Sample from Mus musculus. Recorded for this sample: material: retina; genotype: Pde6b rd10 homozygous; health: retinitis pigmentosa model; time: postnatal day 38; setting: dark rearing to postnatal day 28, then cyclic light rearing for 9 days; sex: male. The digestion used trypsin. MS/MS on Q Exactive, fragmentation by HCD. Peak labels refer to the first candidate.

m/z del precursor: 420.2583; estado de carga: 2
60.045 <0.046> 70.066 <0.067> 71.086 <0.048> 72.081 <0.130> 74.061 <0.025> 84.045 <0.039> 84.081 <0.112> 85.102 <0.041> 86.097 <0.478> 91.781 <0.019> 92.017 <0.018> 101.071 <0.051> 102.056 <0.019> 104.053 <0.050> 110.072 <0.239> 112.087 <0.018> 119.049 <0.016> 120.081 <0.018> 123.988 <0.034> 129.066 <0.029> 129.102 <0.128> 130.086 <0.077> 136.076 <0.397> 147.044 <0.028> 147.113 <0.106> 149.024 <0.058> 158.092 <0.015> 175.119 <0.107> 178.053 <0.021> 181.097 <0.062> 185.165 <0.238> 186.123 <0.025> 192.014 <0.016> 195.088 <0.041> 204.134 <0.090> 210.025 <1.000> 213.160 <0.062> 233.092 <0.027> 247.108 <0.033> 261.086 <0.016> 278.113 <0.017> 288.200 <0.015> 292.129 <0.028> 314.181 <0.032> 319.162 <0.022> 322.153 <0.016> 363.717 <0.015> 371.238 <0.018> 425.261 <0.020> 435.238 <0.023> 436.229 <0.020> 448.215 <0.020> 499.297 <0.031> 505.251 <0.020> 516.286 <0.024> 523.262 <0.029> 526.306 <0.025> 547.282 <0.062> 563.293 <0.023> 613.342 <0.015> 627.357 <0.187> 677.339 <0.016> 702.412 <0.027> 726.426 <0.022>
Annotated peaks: 175.119 [y1 +R] | 288.200 [y2 +I] | 425.261 [y3 +H] | 526.306 [y4 +T] | 627.357 [y5 +T] | 314.181 [y5^2] | 726.426 [y6 +V] | 363.717 [y6^2] | 213.160 [b2 +IV] | 158.092 [y1-NH3] | 185.165 [a2] | 72.081 [immonium V] | 74.061 [immonium T] | 86.097 [immonium L/I] | 110.072 [immonium H] | 112.087 [immonium R-NH3]
Match: IVTTHIR
Estimated probability: 0.99
Modified residues: none
Theoretical neutral mass: 838.5025 Da
Error: -0.5 ppm
Matched intensity: 34%
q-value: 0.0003
Species: Mus musculus
Measured neutral mass: 838.502 Da
Order not fixed by the main ion series: none